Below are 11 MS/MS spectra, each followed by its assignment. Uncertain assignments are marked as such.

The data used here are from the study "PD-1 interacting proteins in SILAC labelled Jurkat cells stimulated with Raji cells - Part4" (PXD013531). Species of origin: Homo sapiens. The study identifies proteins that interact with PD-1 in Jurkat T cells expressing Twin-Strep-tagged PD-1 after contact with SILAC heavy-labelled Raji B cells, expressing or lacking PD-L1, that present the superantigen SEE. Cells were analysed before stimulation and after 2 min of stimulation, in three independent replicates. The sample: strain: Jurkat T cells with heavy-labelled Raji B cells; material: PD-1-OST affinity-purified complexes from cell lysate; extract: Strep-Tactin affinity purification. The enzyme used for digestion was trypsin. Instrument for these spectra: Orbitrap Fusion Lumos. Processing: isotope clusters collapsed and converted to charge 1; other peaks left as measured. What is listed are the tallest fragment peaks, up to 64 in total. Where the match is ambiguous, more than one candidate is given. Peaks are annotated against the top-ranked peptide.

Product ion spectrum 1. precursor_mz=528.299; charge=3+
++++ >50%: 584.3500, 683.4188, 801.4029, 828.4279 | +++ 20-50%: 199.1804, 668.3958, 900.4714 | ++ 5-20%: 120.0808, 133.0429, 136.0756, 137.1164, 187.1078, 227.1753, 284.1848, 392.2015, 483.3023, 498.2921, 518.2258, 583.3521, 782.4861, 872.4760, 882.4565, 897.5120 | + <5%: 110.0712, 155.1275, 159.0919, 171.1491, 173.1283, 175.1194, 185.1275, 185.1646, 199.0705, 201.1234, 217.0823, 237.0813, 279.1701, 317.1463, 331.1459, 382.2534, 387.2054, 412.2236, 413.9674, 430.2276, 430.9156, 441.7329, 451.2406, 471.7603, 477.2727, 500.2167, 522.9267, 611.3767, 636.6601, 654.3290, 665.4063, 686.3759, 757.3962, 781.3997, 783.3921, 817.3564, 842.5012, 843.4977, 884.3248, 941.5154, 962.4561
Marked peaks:
120.0808,immonium F
137.1164,y1-18
155.1275,y1
173.1283,internal-VT-28
199.0705,internal-TD-18
201.1234,internal-VT
217.0823,internal-TD
284.1848,b2
317.1463,internal-TTN
382.2534,y3
392.2015,b7-18^2
430.2276,internal-TTNL
441.7329,b8-18^2
483.3023,y4
584.3500,y5
665.4063,y6-18
683.4188,y6
686.3759,b6
782.4861,y7
783.3921,b7-18
801.4029,b7
872.4760,a8
882.4565,b8-18
897.5120,y8
900.4714,b8
First choice: FK(+8.01)GPFTDVVTTNLK(+8.01) (prob. 0.99)
Mods: a heavy SILAC label on K2 and a heavy SILAC label on K14
Formula: C61[13C]12H115N13[15N]4O21
Bonds covered: 8 of 13
Protein: Vesicle-associated membrane protein-associated protein A (VAPA, Q9P0L0)
Organism: Homo sapiens

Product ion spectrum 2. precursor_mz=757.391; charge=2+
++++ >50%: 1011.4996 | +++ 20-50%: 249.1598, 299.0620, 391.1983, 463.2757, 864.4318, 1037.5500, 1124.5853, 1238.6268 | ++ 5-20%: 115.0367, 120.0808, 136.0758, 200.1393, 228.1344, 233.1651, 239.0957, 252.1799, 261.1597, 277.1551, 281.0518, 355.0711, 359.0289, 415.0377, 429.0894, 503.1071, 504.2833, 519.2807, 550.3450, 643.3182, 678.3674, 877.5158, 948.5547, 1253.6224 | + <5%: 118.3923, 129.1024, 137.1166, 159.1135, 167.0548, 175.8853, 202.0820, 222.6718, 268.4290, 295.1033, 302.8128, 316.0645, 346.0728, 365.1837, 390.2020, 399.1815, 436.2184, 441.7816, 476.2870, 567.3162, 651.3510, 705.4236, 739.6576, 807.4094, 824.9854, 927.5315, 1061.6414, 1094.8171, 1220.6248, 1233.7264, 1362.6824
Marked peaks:
120.0808,immonium F
137.1166,y1-18
233.1651,a2
261.1597,b2
390.2020,b3
519.2807,y9^2
550.3450,y5
1037.5500,y9
1124.5853,y10
1253.6224,y11
First choice: FLESPDFQPNIAK(+8.01) (prob. 0.65)

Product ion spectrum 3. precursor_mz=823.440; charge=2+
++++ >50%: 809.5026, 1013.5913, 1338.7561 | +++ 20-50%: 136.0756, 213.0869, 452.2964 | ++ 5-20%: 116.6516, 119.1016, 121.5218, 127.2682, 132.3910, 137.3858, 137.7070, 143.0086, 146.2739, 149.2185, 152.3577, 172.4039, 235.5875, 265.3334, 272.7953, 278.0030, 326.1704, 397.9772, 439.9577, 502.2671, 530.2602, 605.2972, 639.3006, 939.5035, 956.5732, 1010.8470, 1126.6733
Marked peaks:
136.0756,immonium Y
213.0869,internal-PD
326.1704,internal-PDI
452.2964,y4
530.2602,internal-PDIGF
809.5026,y7
956.5732,y8
1013.5913,y9
1126.6733,y10
1338.7561,y12
First choice: SGYPDIGFPLFPLSK(+8.01) (prob. 0.90)
Mods: a heavy SILAC label on K15
Formula: C74[13C]6H116N14[15N]2O21
Bonds covered: 6 of 14
Protein: (E3-independent) E2 ubiquitin-conjugating enzyme (UBE2O, Q9C0C9)
Organism: Homo sapiens

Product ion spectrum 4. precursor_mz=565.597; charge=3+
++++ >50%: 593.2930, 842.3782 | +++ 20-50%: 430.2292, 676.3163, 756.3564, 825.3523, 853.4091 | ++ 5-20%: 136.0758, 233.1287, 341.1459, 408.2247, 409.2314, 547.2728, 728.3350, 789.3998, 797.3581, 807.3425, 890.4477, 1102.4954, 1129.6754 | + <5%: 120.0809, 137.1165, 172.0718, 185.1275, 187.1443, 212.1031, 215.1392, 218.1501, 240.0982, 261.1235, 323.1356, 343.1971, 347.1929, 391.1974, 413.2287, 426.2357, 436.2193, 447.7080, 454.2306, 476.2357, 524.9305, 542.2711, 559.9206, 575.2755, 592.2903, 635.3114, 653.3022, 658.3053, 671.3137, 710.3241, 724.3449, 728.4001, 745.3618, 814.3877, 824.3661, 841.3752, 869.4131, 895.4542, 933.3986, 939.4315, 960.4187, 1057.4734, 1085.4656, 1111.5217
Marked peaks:
120.0809,immonium F
136.0758,immonium Y
172.0718,internal-GN
185.1275,y1
212.1031,internal-NP
233.1287,internal-PY-28
261.1235,internal-PY
343.1971,y3
413.2287,b3
430.2292,y4
542.2711,b4
559.9206,prec-17^3
593.2930,y5
653.3022,b5-18
671.3137,b5
710.3241,b6-18
728.3350,b6
756.3564,y6
814.3877,a7
824.3661,b7-18
825.3523,b7-17
842.3782,b7
853.4091,y7
939.4315,b8
1085.4656,b9-17
1102.4954,b9
First choice: K(+8.01)FEEEGNPYYSSAR(+10.01) (prob. 0.99)
Mods: a heavy SILAC label on K1 and a heavy SILAC label on R14
Formula: C62[13C]12H105N13[15N]6O26
Bonds covered: 10 of 13
Protein: Methylcrotonoyl-CoA carboxylase beta chain, mitochondrial (MCCC2, Q9HCC0)
Organism: Homo sapiens

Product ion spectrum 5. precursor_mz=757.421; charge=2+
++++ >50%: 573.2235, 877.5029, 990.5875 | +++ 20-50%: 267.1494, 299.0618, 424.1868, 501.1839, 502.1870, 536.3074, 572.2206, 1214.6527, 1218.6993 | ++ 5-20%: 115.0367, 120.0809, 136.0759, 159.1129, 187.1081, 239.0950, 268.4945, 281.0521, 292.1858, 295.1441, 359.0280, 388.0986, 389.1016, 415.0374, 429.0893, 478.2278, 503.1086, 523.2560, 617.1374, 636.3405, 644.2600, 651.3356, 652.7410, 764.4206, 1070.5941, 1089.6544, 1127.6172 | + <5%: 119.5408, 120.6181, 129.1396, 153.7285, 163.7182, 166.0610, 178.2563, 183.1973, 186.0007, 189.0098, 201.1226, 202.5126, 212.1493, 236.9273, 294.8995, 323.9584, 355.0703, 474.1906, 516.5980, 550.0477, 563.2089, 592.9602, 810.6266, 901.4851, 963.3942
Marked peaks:
120.0809,immonium F
159.1129,a2
187.1081,b2
212.1493,y2
1070.5941,y10
1127.6172,y11
1214.6527,y12
First choice: SVISGGLDALEFIGK(+8.01) (prob. 0.80)

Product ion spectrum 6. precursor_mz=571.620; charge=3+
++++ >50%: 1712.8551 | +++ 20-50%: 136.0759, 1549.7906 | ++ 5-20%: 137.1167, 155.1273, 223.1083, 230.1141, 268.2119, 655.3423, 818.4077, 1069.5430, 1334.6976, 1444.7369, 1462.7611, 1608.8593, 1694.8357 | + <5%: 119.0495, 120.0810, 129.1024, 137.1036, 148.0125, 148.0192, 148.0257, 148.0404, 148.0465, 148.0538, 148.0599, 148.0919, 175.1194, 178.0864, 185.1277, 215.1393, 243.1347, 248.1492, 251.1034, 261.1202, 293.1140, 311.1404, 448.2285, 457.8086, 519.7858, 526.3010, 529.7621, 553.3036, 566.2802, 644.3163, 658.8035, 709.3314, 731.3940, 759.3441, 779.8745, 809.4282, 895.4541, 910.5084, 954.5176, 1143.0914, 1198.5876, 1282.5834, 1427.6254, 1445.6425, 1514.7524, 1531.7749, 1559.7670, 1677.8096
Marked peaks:
136.0759,immonium Y
137.1167,y1-18
155.1273,y1
215.1393,internal-EI-28
223.1083,a2
243.1347,internal-EI
251.1034,b2
268.2119,y2
293.1140,internal-YE
448.2285,b7^2
526.3010,y4
529.7621,b8^2
644.3163,b5
655.3423,y5
658.8035,b10^2
759.3441,b6
779.8745,b12^2
818.4077,y6
895.4541,b7
954.5176,y7
1069.5430,y8
1198.5876,y9
1334.6976,y10
1427.6254,b11-18
1444.7369,y11-18
1445.6425,b11
1462.7611,y11
1531.7749,y12-18
1549.7906,y12
1712.8551,prec
First choice: YSQK(+8.01)EDK(+8.01)YEEEIK(+8.01) (prob. 0.99)
Mods: a heavy SILAC label on K4, a heavy SILAC label on K7 and a heavy SILAC label on K13
Formula: C56[13C]18H113N11[15N]6O28
Bonds covered: 12 of 12
Protein: Tropomyosin alpha-3 chain (TPM3, P06753)
Organism: Homo sapiens

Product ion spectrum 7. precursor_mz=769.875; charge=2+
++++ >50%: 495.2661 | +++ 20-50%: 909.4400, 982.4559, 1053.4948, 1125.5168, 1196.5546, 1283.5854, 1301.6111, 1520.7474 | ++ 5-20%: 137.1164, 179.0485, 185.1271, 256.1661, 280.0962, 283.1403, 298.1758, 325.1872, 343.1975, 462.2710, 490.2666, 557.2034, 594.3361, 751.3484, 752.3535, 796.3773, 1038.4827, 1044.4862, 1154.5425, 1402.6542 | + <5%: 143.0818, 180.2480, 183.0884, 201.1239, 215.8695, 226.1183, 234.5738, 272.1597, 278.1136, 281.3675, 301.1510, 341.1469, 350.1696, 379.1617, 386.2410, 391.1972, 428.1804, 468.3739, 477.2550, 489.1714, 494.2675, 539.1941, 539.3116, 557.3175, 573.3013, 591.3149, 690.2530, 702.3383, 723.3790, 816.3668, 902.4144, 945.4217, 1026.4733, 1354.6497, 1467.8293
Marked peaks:
137.1164,y1-18
143.0818,b2
185.1271,internal-AL
201.1239,internal-LS
226.1183,internal-PQ
256.1661,b3
272.1597,internal-ALS
325.1872,b4-18
341.1469,internal-PQD
343.1975,b4
477.2550,y4-18
495.2661,y4
594.3361,y5
723.3790,y6
816.3668,b9
909.4400,y8
945.4217,b10
1026.4733,b11-18
1038.4827,y9
1044.4862,b11
1125.5168,y10
1196.5546,y11
1283.5854,y12
First choice: AALSASEGEEVPQDK(+8.01) (prob. 0.99)
Mods: a heavy SILAC label on K15
Formula: C57[13C]6H103N15[15N]2O27
Bonds covered: 9 of 14
Protein: Apoptosis-inducing factor 1, mitochondrial (AIFM1, O95831)
Organism: Homo sapiens

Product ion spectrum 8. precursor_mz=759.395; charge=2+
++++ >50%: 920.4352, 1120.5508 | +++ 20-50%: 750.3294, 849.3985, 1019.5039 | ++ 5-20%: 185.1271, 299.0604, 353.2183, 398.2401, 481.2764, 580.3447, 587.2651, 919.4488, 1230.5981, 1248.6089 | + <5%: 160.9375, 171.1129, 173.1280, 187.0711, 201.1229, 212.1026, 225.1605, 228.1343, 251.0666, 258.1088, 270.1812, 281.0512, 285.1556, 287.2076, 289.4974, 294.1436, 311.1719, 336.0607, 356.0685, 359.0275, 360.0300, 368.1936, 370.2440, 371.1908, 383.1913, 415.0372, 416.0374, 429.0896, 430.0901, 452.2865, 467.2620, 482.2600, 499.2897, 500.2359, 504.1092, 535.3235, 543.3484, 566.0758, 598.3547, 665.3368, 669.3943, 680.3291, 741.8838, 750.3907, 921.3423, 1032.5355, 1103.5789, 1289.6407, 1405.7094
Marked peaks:
171.1129,b2
173.1280,internal-TV-28
185.1271,y1
187.0711,internal-AD
201.1229,internal-TV
228.1343,internal-VQ
270.1812,b3
285.1556,internal-GVQ
370.2440,a4
371.1908,y3
398.2401,b4
481.2764,b5-18
482.2600,b5-17
499.2897,b5
500.2359,y4
580.3447,b6-18
587.2651,y5
598.3547,b6
665.3368,y12-18^2
669.3943,b7
750.3294,y6
750.3907,prec-18^2
849.3985,y7
920.4352,y8
1019.5039,y9
1120.5508,y10
1230.5981,y11-18
1248.6089,y11
First choice: LGVQTVAVYSEADR(+10.01) (prob. 0.99)
Mods: a heavy SILAC label on R14
Formula: C59[13C]6H106N14[15N]4O23
Bonds covered: 11 of 13
Protein: Methylcrotonoyl-CoA carboxylase subunit alpha, mitochondrial (MCCC1, Q96RQ3)
Organism: Homo sapiens

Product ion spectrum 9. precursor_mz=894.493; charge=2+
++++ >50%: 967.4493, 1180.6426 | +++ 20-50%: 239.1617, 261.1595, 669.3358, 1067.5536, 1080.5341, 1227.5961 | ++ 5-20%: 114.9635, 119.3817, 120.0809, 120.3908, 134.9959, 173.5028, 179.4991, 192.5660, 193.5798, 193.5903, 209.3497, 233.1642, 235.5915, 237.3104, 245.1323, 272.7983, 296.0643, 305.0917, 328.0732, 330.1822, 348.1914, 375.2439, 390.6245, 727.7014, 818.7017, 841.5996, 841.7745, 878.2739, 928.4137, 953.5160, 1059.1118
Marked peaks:
120.0809,immonium F
233.1642,a2
261.1595,b2
330.1822,b3-18
348.1914,b3
953.5160,y8
1067.5536,y9
1180.6426,y10
First choice: IFSFLLNTLQENVNK(+8.01) (prob. 0.90)
Mods: a heavy SILAC label on K15
Formula: C76[13C]6H130N18[15N]2O24
Bonds covered: 5 of 14
Protein: Exportin-5 (XPO5, Q9HAV4)
Organism: Homo sapiens

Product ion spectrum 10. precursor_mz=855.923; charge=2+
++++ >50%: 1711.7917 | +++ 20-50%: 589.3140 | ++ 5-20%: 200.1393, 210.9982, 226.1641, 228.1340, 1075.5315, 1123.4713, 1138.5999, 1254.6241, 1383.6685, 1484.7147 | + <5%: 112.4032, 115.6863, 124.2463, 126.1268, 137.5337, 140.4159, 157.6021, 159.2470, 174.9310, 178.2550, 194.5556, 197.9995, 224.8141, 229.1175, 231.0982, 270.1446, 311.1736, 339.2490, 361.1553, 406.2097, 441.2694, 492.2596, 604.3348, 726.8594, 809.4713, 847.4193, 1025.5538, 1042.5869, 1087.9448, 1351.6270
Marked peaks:
200.1393,a2
226.1641,y2
228.1340,b2
311.1736,b3-18
339.2490,y3
809.4713,y7
847.4193,prec-17^2
1138.5999,y10
First choice: NLTEDNSQNQDLIAK(+8.01) (prob. 0.90)
Mods: a heavy SILAC label on K15
Formula: C63[13C]6H115N19[15N]2O29
Bonds covered: 5 of 14
Protein: Ataxin-10 (ATXN10, Q9UBB4)
Organism: Homo sapiens

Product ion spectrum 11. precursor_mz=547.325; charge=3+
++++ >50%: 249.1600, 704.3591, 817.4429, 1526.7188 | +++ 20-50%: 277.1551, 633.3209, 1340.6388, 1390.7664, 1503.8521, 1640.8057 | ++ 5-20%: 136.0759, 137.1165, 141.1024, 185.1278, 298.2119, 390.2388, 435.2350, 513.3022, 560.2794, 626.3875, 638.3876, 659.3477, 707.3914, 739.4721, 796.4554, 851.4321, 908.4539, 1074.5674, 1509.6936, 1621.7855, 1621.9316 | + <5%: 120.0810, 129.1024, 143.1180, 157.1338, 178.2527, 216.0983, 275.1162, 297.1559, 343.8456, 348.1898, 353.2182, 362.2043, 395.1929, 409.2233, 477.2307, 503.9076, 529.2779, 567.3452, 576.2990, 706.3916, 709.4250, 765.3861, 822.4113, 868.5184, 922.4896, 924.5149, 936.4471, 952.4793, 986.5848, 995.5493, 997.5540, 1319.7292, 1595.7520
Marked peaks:
185.1278,y1
298.2119,y2
513.3022,y4
626.3875,y5
739.4721,y6
868.5184,y7
997.5540,y8
1319.7292,y11
1390.7664,y12
1503.8521,y13
First choice: K(+8.01)LAGEK(+8.01)EELLSQIR(+10.01) (prob. 0.99)
Mods: a heavy SILAC label on K1, a heavy SILAC label on K6 and a heavy SILAC label on R14
Formula: C52[13C]18H124N12[15N]8O23
Bonds covered: 10 of 13
Protein: Leucine-rich repeat flightless-interacting protein 2 (LRRFIP2, Q9Y608)
Organism: Homo sapiens